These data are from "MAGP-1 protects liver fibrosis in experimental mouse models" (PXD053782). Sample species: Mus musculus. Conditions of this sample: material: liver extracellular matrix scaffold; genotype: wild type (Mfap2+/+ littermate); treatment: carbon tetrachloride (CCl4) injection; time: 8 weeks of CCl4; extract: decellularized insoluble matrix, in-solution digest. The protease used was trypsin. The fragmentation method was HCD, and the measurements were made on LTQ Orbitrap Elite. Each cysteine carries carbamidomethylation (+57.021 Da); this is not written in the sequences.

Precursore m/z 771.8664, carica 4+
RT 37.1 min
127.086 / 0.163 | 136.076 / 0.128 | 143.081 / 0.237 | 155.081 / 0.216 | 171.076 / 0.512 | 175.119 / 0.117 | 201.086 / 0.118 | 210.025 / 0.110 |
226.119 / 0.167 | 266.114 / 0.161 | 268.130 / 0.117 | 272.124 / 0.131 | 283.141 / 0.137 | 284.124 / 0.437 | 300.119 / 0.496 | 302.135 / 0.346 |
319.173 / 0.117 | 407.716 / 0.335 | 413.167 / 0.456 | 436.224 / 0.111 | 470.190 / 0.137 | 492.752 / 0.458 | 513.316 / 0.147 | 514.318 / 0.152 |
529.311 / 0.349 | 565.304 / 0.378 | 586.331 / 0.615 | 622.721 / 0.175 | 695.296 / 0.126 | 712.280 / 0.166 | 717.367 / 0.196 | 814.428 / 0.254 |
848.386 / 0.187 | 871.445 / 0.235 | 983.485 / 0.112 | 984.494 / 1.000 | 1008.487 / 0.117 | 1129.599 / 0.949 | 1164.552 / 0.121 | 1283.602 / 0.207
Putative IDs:
#1 GPQGLQGQQGGVGPAGP(+15.99)P(+15.99)GEP(+15.99)GEP(+15.99)GPMGPIGSR (0.35)
Peaks accounted for:
m/z 175.12: y1
m/z 319.17: y3
m/z 529.31: y5
m/z 586.33: y6
m/z 717.37: y7
m/z 814.43: y8
m/z 407.72: y8 2+
m/z 871.45: y9
m/z 436.22: y9 2+
m/z 984.49: y10
m/z 492.75: y10 2+
m/z 1283.60: y13
m/z 848.39: y17 2+
m/z 155.08: b2
m/z 283.14: b3
m/z 1008.49: b11
m/z 266.11: b3-NH3
m/z 127.09: a2
m/z 143.08: int GP(+15.99)-CO
m/z 171.08: int GP(+15.99)
m/z 226.12: int PQ
m/z 268.13: int P(+15.99)GP
m/z 284.12: int GP(+15.99)P(+15.99)
m/z 300.12: int P(+15.99)GE
m/z 413.17: int P(+15.99)P(+15.99)GE
m/z 470.19: int P(+15.99)GEP(+15.99)G